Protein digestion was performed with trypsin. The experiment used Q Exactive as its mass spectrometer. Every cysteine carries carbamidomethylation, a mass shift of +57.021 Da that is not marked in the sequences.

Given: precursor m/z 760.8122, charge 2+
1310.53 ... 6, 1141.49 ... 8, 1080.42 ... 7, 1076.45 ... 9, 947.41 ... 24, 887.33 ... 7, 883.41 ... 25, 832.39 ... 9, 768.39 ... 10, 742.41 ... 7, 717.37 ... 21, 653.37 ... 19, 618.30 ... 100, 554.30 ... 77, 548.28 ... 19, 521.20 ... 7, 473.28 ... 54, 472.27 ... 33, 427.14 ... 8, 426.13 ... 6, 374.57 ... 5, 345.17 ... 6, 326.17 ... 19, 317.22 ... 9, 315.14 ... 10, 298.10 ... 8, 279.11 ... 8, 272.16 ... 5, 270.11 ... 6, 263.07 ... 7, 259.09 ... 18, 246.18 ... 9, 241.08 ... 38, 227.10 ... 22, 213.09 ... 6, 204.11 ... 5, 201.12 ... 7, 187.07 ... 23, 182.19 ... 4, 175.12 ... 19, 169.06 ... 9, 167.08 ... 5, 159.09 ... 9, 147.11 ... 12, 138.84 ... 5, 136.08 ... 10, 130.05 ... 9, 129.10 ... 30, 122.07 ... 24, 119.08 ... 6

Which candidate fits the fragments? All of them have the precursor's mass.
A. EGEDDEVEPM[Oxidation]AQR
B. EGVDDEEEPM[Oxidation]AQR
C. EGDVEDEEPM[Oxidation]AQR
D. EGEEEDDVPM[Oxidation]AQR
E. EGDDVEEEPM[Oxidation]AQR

Select D (EGEEEDDVPM[Oxidation]AQR). Matched b and y fragment ions: 3 for A, 3 for B, 3 for C, 7 for D and 3 for E.

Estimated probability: 99%
Matched peaks:
y1	175.12
y5	618.30
y6	717.37
y7	832.39
y8	947.41
y9	1076.45
b2	187.07
y5-64	554.30
y6-64	653.37
y7-64	768.39
y8-64	883.41
b2-18	169.06
b3-18	298.10
b4-18	427.14